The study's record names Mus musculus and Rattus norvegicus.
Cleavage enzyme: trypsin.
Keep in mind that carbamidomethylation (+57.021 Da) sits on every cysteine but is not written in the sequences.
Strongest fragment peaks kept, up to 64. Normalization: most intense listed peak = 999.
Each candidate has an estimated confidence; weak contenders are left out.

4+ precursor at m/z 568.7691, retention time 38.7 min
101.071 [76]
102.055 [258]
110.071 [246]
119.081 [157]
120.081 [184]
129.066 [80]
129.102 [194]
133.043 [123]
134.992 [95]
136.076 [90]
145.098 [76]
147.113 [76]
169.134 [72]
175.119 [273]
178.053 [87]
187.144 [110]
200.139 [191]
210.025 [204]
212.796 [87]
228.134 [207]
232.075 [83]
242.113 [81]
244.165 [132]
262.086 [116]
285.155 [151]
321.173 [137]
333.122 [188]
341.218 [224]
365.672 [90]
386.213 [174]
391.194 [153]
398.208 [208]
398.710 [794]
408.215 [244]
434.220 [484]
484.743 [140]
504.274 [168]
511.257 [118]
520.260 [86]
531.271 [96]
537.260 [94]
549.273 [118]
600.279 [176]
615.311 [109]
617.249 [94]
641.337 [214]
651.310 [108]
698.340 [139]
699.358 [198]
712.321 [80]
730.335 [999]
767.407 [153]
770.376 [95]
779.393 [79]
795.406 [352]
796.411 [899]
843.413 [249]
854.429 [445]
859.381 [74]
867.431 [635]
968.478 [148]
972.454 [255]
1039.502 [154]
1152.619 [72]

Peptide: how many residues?
Residue count: 19.

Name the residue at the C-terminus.
R, that is, arginine.

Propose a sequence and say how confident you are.
LTREDDLETCATPEHLTDR
Estimated probability: 0.99
Other contenders: none in contention

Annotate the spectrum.
b6 (730.335), y7 (867.431), y7++ (434.220), y1 (175.119), immonium E (102.055), b8 (972.454), b7 (843.413), immonium H (110.071), y5 (641.337), internal-TCA (333.122), y10++ (600.279), y4 (504.274), y3 (391.194), y8 (968.478), y8++ (484.743), y5++ (321.173), immonium C(cam) (133.043), y9-H2O++ (511.257), internal-TC (262.086), a2 (187.144), b5 (615.311), y6 (770.376), b9++ (537.260), b6++ (365.672), y9++ (520.260), internal-CA (232.075), b6-H2O (712.321)